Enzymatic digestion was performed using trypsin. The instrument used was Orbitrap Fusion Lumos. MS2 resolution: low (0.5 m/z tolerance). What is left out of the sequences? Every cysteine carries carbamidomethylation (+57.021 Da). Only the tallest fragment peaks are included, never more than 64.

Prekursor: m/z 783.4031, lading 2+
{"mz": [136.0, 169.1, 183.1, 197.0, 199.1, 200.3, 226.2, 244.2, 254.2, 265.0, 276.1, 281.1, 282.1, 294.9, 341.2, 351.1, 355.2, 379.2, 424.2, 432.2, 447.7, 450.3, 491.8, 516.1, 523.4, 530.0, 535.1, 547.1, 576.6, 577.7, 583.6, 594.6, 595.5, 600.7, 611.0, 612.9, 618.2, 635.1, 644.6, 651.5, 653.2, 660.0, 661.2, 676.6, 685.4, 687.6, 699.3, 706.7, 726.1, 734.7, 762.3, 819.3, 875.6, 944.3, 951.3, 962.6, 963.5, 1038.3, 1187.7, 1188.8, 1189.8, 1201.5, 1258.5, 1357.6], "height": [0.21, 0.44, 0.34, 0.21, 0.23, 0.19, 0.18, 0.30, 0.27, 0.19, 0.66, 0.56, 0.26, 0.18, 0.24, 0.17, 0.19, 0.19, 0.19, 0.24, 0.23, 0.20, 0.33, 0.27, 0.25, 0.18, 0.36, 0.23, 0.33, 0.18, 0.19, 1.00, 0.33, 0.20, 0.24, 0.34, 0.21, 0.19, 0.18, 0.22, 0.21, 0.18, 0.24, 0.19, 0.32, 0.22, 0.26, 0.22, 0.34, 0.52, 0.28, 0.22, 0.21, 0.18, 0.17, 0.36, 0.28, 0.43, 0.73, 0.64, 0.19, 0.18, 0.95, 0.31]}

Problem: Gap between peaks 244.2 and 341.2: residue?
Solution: gap=97.0; residue=proline (P); residue mass=97.1

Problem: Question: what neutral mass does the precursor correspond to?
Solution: Result 1564.792 Da; calc: (m/z − 1.00728) × 2.

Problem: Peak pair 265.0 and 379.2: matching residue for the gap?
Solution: The residue matching the gap of 114.2 is asparagine (N), residue mass 114.0.

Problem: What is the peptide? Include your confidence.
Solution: S(+79.97)PNPQSLARPPPPK
Estimated confidence: 99%
Not ruled out: none in contention

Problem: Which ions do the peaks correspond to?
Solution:
* 594.6 = y11++
* 1187.7 = y11
* 1188.8 = y11 iso1
* 281.1 = b3-H3PO4
* 734.7 = prec-H3PO4++
* 535.1 = y5
* 962.6 = y9
* 612.9 = b12-H3PO4++
* 244.2 = y2
* 963.5 = y9 iso1
* 762.3 = y7
* 341.2 = y3
* 651.5 = y12++
* 875.6 = y8
* 379.2 = b3
* 265.0 = b2
* 226.2 = y2-H2O
* 351.1 = a3

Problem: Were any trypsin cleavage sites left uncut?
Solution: No missed sites.

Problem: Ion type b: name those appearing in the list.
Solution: b2 and b3.